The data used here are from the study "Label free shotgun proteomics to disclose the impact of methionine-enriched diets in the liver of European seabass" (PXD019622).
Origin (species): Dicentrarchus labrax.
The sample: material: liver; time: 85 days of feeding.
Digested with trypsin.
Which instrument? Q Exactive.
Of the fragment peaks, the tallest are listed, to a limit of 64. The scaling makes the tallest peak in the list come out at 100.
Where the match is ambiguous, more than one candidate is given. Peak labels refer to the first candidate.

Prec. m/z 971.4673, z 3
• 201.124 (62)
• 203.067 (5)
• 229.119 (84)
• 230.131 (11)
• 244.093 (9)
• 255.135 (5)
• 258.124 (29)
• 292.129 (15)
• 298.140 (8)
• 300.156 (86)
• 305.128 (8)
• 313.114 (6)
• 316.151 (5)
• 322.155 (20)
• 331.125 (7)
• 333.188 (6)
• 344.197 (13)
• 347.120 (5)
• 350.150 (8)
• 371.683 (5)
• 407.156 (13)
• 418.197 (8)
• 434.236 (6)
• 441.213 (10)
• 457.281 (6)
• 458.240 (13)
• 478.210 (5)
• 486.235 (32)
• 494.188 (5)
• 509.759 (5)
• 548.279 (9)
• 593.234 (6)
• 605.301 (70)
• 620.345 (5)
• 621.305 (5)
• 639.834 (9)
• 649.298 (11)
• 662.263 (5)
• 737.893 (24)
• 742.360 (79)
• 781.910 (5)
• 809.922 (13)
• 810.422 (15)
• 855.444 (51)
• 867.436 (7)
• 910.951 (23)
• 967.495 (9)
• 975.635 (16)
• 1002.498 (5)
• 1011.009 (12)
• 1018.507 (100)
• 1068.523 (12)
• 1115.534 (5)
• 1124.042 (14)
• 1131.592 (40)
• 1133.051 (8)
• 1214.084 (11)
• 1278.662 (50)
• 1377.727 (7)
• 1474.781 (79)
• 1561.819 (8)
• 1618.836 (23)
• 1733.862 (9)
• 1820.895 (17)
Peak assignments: y3 = 333.19 | y4 = 434.24 | y5 = 548.28 | y6 = 605.30 | y7 = 742.36 | y7++ = 371.68 | y8 = 855.44 | y9 = 1018.51 | y9++ = 509.76 | y10 = 1131.59 | y11 = 1278.66 | y11++ = 639.83 | y12 = 1377.73 | y13 = 1474.78 | y13++ = 737.89 | y14 = 1561.82 | y15 = 1618.84 | y15++ = 809.92 | y16 = 1733.86 | y16++ = 867.44 | y17 = 1820.90 | y17++ = 910.95 | y18++ = 967.50 | y19++ = 1011.01 | y20++ = 1068.52 | y22++ = 1214.08 | b2 = 229.12 | b3 = 300.16 | b4 = 486.24 | b5 = 649.30 | y19-NH3++ = 1002.50 | y21-NH3++ = 1124.04 | a2 = 201.12 | a4 = 458.24 | a5 = 621.31 | DS internal = 203.07 | AW-CO internal = 230.13 | QD internal = 244.09 | AW internal = 258.12 | YQ internal = 292.13 | DSL-H2O internal = 298.14 | QDS-H2O internal = 313.11 | DSL internal = 316.15 | WY-CO internal = 322.16 | QDS internal = 331.13 | PVF internal = 344.20 | SDGS internal = 347.12 | WY internal = 350.15 | YQD internal = 407.16 | PVFI internal = 457.28 | WYQ internal = 478.21 | YQDS internal = 494.19 | WYQD internal = 593.23 | PVFIY internal = 620.35 | y15++ 13C = 810.42
Ranked matches:
  DLAWYQDSLSDGSPVFIYLHGNTGTR	secure
Mods: none
Elemental formula: C131H190N34O42
Monoisotopic mass: 2911.3777 Da
Precursor mass error: +0.8 ppm
Share of listed intensity explained: 95%
Bonds covered: 22 of 25
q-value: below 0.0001
Measured neutral mass: 2911.380 Da